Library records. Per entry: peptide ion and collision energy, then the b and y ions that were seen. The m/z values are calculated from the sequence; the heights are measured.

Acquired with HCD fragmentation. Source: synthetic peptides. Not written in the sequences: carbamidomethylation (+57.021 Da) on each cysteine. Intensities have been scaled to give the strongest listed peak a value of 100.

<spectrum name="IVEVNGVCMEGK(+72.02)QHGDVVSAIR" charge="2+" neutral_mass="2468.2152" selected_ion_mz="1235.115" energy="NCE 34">
<x>175.119 213.160 288.203 342.202 359.240 441.271 446.272 545.341 555.314 612.335 644.409 669.860 711.404 759.436 799.901 816.457 953.516 957.962 1081.575 1281.691 1338.712 1467.755 1598.796 1710.794 1914.916</x>
<i>52 84 15 100 18 13 68 40 7 25 90 8 7 21 6 97 98 8 65 23 87 40 39 4 7</i>
<assignment>"y1" "b2" "y2" "b3" "y3" "b4" "y4" "y5" "b5" "b6" "y6" "y12²⁺" "b7" "y7" "y14²⁺" "y8" "y9" "y17²⁺" "y10" "y11" "y12" "y13" "y14" "b15" "y17"</assignment>
</spectrum>

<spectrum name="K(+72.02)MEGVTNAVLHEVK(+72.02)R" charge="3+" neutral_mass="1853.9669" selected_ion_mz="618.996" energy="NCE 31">
<x>175.119 231.107 302.177 309.152 332.164 370.706 452.216 461.206 474.303 476.782 512.301 518.228 569.322 603.346 619.846 669.380 697.891 718.344 740.405 740.877 762.412 827.933 853.489 903.424 952.557 1002.492 1023.595 1137.637 1238.685 1394.775 1480.746</x>
<i>42 3 25 4 40 47 13 29 15 4 8 6 15 52 100 12 25 1 73 1 77 43 41 13 35 2 12 15 10 1 1</i>
<assignment>"y1" "b3²⁺" "y4²⁺" "b5²⁺" "b2" "y5²⁺" "b8²⁺" "b3" "y3" "y7²⁺" "y8²⁺" "b4" "y9²⁺" "y4" "y10²⁺" "y11²⁺" "y12²⁺" "b6" "y5" "b13²⁺" "y13²⁺" "y14²⁺" "y6" "b8" "y7" "b9" "y8" "y9" "y10" "y12" "b13"</assignment>
</spectrum>

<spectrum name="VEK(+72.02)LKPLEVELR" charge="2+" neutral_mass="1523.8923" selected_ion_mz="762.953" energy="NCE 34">
<x>175.119 229.118 288.203 417.246 428.250 429.234 492.298 516.314 542.318 548.840 645.357 648.898 713.419 758.441 855.493 880.550 983.588 1009.593 1096.672 1237.704 1296.789 1425.831</x>
<i>12 4 15 4 2 53 6 5 5 1 3 14 6 3 100 1 34 2 22 2 6 1</i>
<assignment>"y1" "b2" "y2" "y3" "y7²⁺" "b3" "y8²⁺" "y4" "b4" "y9²⁺" "y5" "y10²⁺" "y11²⁺" "y6" "y7" "b7" "y8" "b8" "y9" "b10" "y10" "y11"</assignment>
</spectrum>

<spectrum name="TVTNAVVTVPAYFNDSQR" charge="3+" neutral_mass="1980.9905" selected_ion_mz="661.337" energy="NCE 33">
<x>175.119 201.123 302.171 303.178 383.678 390.210 416.214 465.209 487.251 505.237 549.254 586.320 619.279 685.388 766.348 786.436 929.411 1000.448 1097.501 1196.569 1297.617 1396.686</x>
<i>7 17 2 3 1 25 2 2 17 8 25 17 29 4 44 3 49 31 100 3 5 2</i>
<assignment>"y1" "b2" "b3" "y2" "y6²⁺" "y3" "b4" "y7²⁺" "b5" "y4" "y9²⁺" "b6" "y5" "b7" "y6" "b8" "y7" "y8" "y9" "y10" "y11" "y12"</assignment>
</spectrum>

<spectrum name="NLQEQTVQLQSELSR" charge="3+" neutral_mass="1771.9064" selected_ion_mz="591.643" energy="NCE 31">
<x>175.119 228.134 262.151 356.193 375.235 485.235 504.278 530.293 591.310 714.342 719.368 813.410 832.452 941.469 960.511 1160.627</x>
<i>58 23 30 13 8 19 29 6 100 29 53 4 55 4 24 1</i>
<assignment>"y1" "b2" "y2" "b3" "y3" "b4" "y4" "y9²⁺" "y5" "b6" "y6" "b7" "y7" "b8" "y8" "y10"</assignment>
</spectrum>

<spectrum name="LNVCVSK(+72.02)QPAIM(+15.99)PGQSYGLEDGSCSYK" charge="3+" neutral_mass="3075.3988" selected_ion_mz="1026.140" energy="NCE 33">
<x>147.113 228.134 310.176 327.203 397.208 487.233 701.292 1115.467</x>
<i>31 100 26 53 22 23 17 39</i>
<assignment>"y1" "b2" "y2" "b3" "y3" "b4" "y6" "y10"</assignment>
</spectrum>

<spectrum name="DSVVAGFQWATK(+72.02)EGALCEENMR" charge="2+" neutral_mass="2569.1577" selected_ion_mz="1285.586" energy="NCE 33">
<x>175.119 203.066 302.135 306.159 401.203 420.202 472.240 529.262 549.245 676.330 678.288 804.389 990.468 1079.461</x>
<i>45 14 100 14 48 37 15 29 39 14 31 17 17 51</i>
<assignment>"y1" "b2" "b3" "y2" "b4" "y3" "b5" "b6" "y4" "b7" "y5" "b8" "b9" "y9"</assignment>
</spectrum>

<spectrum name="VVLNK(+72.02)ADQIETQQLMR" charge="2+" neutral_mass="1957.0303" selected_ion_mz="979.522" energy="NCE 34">
<x>175.119 199.144 306.159 312.228 419.243 426.271 547.302 626.387 675.361 697.424 776.408 905.451 1018.535 1146.594 1261.620 1332.658 1532.774 1646.817 1759.901</x>
<i>38 51 18 7 16 15 15 13 12 5 43 76 40 47 81 100 22 14 5</i>
<assignment>"y1" "b2" "y2" "b3" "y3" "b4" "y4" "b5" "y5" "b6" "y6" "y7" "y8" "y9" "y10" "y11" "y12" "y13" "y14"</assignment>
</spectrum>

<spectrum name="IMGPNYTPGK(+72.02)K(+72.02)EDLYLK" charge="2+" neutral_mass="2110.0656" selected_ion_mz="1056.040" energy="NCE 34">
<x>147.113 245.132 260.197 302.153 423.260 513.249 536.344 651.371 667.864 676.312 777.360 780.414 905.467 980.530 1180.646 1237.667 1334.720 1435.768 1598.831 1712.874 1809.927 1866.948</x>
<i>8 3 9 3 9 2 10 9 7 3 3 8 1 10 5 11 100 20 6 3 1 1</i>
<assignment>"y1" "b2" "y2" "b3" "y3" "b5" "y4" "y5" "y10²⁺" "b6" "b7" "y6" "y14²⁺" "y7" "y8" "y9" "y10" "y11" "y12" "y13" "y14" "y15"</assignment>
</spectrum>

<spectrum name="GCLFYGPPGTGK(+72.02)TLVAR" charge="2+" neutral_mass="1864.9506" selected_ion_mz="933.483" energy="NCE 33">
<x>175.119 246.156 331.143 345.224 458.309 478.212 536.311 559.356 584.838 613.349 698.297 816.494 917.541 974.563 1071.616 1168.668 1225.690 1388.753 1535.822</x>
<i>17 11 5 5 3 2 17 5 52 5 2 8 3 9 32 71 100 41 12</i>
<assignment>"y1" "y2" "b3" "y3" "y4" "b4" "y10²⁺" "y5" "y11²⁺" "y12²⁺" "b6" "y7" "y8" "y9" "y10" "y11" "y12" "y13" "y14"</assignment>
</spectrum>

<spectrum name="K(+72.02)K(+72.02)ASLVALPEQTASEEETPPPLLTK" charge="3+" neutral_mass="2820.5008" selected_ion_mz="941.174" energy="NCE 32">
<x>147.113 201.123 248.160 334.721 361.245 401.239 421.753 472.277 559.309 571.381 655.372 668.434 672.393 705.896 706.369 741.414 765.487 771.461 842.498 866.535 885.444 955.582 990.512 995.577 1077.544 1124.620 1340.694 1410.784 1411.731 1568.853 1640.838</x>
<i>22 12 19 2 25 21 2 20 5 13 3 14 24 1 5 1 100 15 33 23 2 26 1 12 4 10 20 2 5 3 3</i>
<assignment>"y1" "b2²⁺" "y2" "y6²⁺" "y3" "b2" "b7²⁺" "b3" "b4" "y5" "b11²⁺" "y6" "b5" "b12²⁺" "y13²⁺" "b13²⁺" "y7" "b6" "b7" "y8" "y16²⁺" "b8" "y18²⁺" "y9" "b19²⁺" "y10" "y12" "b12" "y13" "b14" "y15"</assignment>
</spectrum>

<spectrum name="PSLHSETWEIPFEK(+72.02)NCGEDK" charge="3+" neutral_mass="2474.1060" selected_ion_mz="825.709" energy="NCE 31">
<x>147.113 185.092 262.140 361.642 376.682 435.235 448.204 469.722 522.267 534.243 590.785 599.756 639.312 651.310 712.846 752.357 862.385 912.909 922.393 934.447 938.437 1067.479 1146.018 1180.563 1277.616 1424.684</x>
<i>11 4 20 1 3 14 15 15 6 56 4 1 1 14 1 33 1 5 2 1 33 100 2 36 1 1</i>
<assignment>"y1" "b2" "y2" "y6²⁺" "b7²⁺" "b4" "y4" "b8²⁺" "b5" "b9²⁺" "b10²⁺" "y9²⁺" "b11²⁺" "b6" "b12²⁺" "b7" "y13²⁺" "y14²⁺" "y7" "b15²⁺" "b8" "b9" "y18²⁺" "b10" "b11" "b12"</assignment>
</spectrum>

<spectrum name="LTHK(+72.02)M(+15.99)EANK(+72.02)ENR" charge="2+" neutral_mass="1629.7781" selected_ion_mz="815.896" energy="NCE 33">
<x>175.119 289.162 352.198 418.204 552.314 618.321 640.301 699.349 708.830 732.363 759.354 803.401 828.392 932.443 1079.479 1279.595 1416.654</x>
<i>15 34 50 13 27 11 7 7 100 31 27 38 8 53 55 50 8</i>
<assignment>"y1" "y2" "b3" "y3" "b4" "y4" "y9²⁺" "b5" "y10²⁺" "y5" "y11²⁺" "y6" "b6" "y7" "y8" "y9" "y10"</assignment>
</spectrum>